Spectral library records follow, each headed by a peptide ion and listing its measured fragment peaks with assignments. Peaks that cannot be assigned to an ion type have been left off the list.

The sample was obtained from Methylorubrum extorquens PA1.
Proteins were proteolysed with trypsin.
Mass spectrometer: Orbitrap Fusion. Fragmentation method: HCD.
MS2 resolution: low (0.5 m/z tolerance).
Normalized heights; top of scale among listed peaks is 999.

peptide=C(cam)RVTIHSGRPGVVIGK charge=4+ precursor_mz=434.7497
110.17;379 immonium H
147.06;362 y1
204.21;536 y2
317.17;188 b2 or y3
369.94;617 y11^3
384.55;172 b6^2
416.41;245 y4
430.54;663 precursor-H2O^4
442.18;201 y9^2
485.62;862 y10^2
499.41;134 b4-H2O
517.42;447 b4
554.21;418 y11^2
630.53;696 b5
631.54;279 b5+i
661.10;885 y13^2 or b12^2
710.78;999 y14^2 or b13^2
Certainty: very strong, 99%

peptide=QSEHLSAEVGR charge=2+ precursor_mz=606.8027
331.32;53 y3
460.35;42 y4
465.26;47 b4-NH3
482.42;23 b4
513.42;136 y5-H2O
531.41;45 y5
578.45;34 b5-NH3
598.16;999 precursor-H2O^2
618.53;208 y6
619.44;22 y6+i
731.57;114 y7
868.65;32 y8
997.71;40 y9
Certainty: very strong, 99%